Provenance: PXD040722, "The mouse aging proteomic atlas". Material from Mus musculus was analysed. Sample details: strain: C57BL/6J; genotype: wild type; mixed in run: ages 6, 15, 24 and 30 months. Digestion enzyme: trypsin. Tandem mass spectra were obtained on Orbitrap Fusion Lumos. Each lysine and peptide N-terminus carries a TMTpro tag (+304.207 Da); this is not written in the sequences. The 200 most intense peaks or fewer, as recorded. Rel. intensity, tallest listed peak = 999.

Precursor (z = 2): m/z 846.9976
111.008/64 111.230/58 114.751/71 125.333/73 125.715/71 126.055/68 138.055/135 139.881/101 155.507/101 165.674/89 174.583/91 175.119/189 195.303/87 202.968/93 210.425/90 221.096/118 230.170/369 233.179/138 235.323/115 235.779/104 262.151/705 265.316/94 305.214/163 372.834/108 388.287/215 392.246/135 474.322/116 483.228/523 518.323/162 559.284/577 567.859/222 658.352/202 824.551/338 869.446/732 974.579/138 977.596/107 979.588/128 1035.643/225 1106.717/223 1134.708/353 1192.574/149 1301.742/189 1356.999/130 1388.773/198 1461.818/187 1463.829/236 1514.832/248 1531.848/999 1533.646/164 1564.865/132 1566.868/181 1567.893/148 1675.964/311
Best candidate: SKPNVPAESR (confidence 99%)
Mods: only the fixed ones | Cleavages seen: 6 of 9 | Protein: Serine/arginine-rich splicing factor 4 (Srsf4, Q8VE97) | Species: Mus musculus | Observed mass: 1691.981 Da
Matched peaks: [(175.119, "y1+"), (262.151, "y2+"), (305.214, "tag ion"), (392.246, "b1+"), (559.284, "y5+"), (567.859, "b5++"), (658.352, "y6+"), (824.551, "b2+"), (869.446, "y8+"), (1035.643, "b4+"), (1106.717, "a5+"), (1134.708, "b5+"), (1301.742, "y9+")]